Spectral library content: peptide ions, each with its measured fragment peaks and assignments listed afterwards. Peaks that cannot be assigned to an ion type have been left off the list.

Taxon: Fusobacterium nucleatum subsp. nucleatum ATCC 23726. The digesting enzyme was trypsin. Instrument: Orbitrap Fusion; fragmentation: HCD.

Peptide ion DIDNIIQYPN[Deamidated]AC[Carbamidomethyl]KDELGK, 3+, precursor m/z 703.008
201.124 <100> = a2 / 204.135 <11> = y2 / 229.119 <24> = b2 / 317.219 <6> = y3 / 341.219 <9> = NII internal / 343.163 <16> = IDN internal / 344.146 <10> = b3 / 446.262 <8> = y4 / 456.246 <6> = IDNI internal / 458.189 <12> = b4
566.770 <24> = y10^2 / 571.273 <9> = b5 / 648.303 <7> = y11^2 / 648.804 <7> = y11^2 iso1 / 849.415 <6> = y7 / 920.453 <14> = y8 / 1035.479 <17> = y9 / 1114.521 <8> = y10-H2O / 1132.532 <58> = y10 / 1295.595 <11> = y11
1406.631 <6> = y12-NH3
Estimated probability: 0.99

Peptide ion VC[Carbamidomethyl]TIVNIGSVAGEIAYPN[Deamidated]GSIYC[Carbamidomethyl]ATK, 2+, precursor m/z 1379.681
197.129 <6> = TI-H2O internal / 213.087 <16> = PN[Deamidated] internal / 215.139 <6> = TI internal / 228.134 <12> = NI internal / 260.107 <17> = b2 / 314.208 <6> = TIV internal / 327.203 <9> = IVN internal / 343.144 <25> = b3-H2O / 357.159 <8> = C[Carbamidomethyl]TI-H2O internal / 361.154 <22> = b3
375.170 <9> = C[Carbamidomethyl]TI internal / 456.229 <12> = b4-H2O / 474.239 <20> = b4 / 479.229 <18> = y4 / 633.290 <7> = PN[Deamidated]GSIY internal / 642.291 <27> = y5 / 687.351 <8> = b6 / 755.376 <6> = y6 / 800.434 <11> = b7 / 842.407 <6> = y7
899.430 <40> = y8 / 1014.457 <19> = y9 / 1093.500 <18> = y10-H2O / 1111.511 <100> = y10 / 1274.579 <10> = y11 / 1345.614 <11> = y12
Estimated probability: 0.99